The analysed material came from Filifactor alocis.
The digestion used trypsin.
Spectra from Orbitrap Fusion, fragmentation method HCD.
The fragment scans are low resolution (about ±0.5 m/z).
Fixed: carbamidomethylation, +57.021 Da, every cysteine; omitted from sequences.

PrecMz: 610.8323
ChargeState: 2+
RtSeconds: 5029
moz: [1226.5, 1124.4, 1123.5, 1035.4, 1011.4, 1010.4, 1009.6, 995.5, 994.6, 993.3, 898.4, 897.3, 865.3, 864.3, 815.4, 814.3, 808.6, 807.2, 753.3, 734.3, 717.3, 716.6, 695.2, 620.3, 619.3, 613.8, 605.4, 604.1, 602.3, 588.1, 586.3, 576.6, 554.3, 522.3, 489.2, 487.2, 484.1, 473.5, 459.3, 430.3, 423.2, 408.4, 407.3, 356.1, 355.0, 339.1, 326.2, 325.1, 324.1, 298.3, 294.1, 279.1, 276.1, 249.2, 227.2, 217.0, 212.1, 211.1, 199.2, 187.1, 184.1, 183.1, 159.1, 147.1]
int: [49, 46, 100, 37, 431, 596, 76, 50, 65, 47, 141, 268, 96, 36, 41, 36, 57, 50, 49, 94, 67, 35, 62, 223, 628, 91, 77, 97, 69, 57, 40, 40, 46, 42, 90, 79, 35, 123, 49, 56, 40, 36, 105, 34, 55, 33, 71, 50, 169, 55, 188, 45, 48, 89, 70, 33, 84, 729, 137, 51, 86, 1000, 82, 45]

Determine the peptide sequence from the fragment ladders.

Precursor m/z 610.8323, charge 2+, neutral mass 1219.650 Da.

y series | from C-terminus | start H2O + H+ (19.018):
y1 147.1: +128.1 = K/Q
y2 294.1: +147.0 = F
y3 407.3: +113.2 = L/I
y4 522.3: +115.0 = D
y5 619.3: +97.0 = P
y6 734.3: +115.0 = D
y7 897.3: +163.0 = Y
y8 1010.4: +113.1 = L/I
y9 1123.5: +113.1 = L/I
Step from the final y ion to the whole peptide (MH+): 97.2 = P

Take a proton (1.007) as the start and read the b series from the N-terminus:
b2 211.1: +210.1 = possibly L/I + P
b3 324.1: +113.0 = L/I
b4 487.2: +163.1 = Y
b ion 814.3: +327.1 = a gap that this step does not resolve
Going from the last b ion to the whole peptide (MH+ minus water): 388.3 = a gap that this step does not resolve

It matches PILYDPDIFK, which is 1219.649 Da by calculation. These steps cannot tell L from I or K from Q.

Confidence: 0.99
Marked peaks:
  183.1 a2
  211.1 b2
  619.3 y5
  1010.4 y8
  1011.4 y8 isotope
  897.3 y7
  620.3 y5 isotope
  294.1 y2
  324.1 b3
  898.4 y7 isotope
  407.3 y3
  1123.5 y9
  734.3 y6
  487.2 b4
  717.3 y6-NH3
  459.3 a4
  276.1 y2-H2O
  1124.4 y9 isotope
  147.1 y1
  522.3 y4
  408.4 y3 isotope
  814.3 b7